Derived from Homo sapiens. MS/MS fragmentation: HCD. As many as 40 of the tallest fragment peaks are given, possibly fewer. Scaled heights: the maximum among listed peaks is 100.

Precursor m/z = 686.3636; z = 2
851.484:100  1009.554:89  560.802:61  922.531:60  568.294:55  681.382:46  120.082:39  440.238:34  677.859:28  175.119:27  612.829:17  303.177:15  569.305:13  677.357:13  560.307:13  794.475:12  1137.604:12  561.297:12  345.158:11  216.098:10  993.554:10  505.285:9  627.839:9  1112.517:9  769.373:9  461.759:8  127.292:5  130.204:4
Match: FSQSAGLIQHQR (0.99)
Molecular formula: C59H94N20O18
Theoretical neutral mass: 1370.7055 Da
Error: +5.2 ppm
Share of listed intensity explained: 92%
Source protein: Zinc finger and SCAN domain-containing protein 9 (ZSCAN9, O15535)
Position in protein: 319-330
Species: Homo sapiens
Neutral mass: 1370.713 Da
Order taken from the database: none
Ion assignments: 120.082: imm(F); 175.119: y1; 216.098: int SQ; 303.177: y2; 345.158: b3-H2O; 440.238: y3; 461.759: y8^2+; 505.285: y9^2+; 560.307: y10-H2O^2+; 560.802: y10-NH3^2+; 568.294: y4; 569.305: y10^2+; 612.829: y11^2+; 677.357: p-H2O^2+; 677.859: p-NH3^2+; 681.382: y5; 794.475: y6; 851.484: y7; 922.531: y8; 1009.554: y9; 1137.604: y10